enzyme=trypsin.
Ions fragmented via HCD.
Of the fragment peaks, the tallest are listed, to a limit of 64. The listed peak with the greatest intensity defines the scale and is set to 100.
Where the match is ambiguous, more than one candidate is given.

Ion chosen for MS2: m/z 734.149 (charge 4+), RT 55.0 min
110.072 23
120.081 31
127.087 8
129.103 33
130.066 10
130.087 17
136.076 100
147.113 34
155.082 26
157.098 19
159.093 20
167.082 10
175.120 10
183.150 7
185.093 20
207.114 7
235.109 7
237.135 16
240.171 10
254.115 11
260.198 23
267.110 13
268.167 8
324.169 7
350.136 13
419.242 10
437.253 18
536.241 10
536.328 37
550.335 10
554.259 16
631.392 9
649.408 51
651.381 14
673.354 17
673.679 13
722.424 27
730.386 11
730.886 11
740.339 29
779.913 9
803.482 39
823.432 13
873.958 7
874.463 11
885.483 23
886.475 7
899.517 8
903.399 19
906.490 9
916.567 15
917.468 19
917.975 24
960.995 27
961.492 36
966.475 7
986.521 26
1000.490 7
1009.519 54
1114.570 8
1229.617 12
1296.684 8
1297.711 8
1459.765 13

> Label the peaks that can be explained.
imm Y 136.076
y18²⁺ 1009.519
b6 649.408
b8 803.482
b5 536.328
y17²⁺ M+1 961.492
y1 147.113
y1-H2O 129.103
imm F 120.081
y17²⁺ 960.995
PG internal 155.082
y16²⁺ M+1 917.975
y2 260.198
imm H 110.072
PS internal 185.093
PS-CO internal 157.098
y16²⁺ 917.468
b4 437.253
y1-NH3 130.087
y18³⁺ 673.354
b2 237.135
b9 916.567
y12 1459.765
y14²⁺ 823.432
y12²⁺ M+1 730.886
y12²⁺ 730.386
y15²⁺ M+1 874.463
b4-H2O 419.242
PS-H2O internal 167.082
y8 906.490
y13²⁺ 779.913
b6-H2O 631.392
y11 1296.684
LPG internal 268.167
PG-CO internal 127.087
FS internal 235.109
FS-CO internal 207.114
y15²⁺ 873.958
b3 324.169

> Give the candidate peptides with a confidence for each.
VHSLVLPGLPSSTSVYFSRPGEVYTLK (99%)

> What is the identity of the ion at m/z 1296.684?
The ion y11 accounts for m/z 1296.684: the last 11 residues (FSRPGEVYTLK), charge 1+.

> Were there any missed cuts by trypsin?
No site was missed.

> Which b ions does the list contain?
b2, b3, b4, b5, b6, b8 and b9.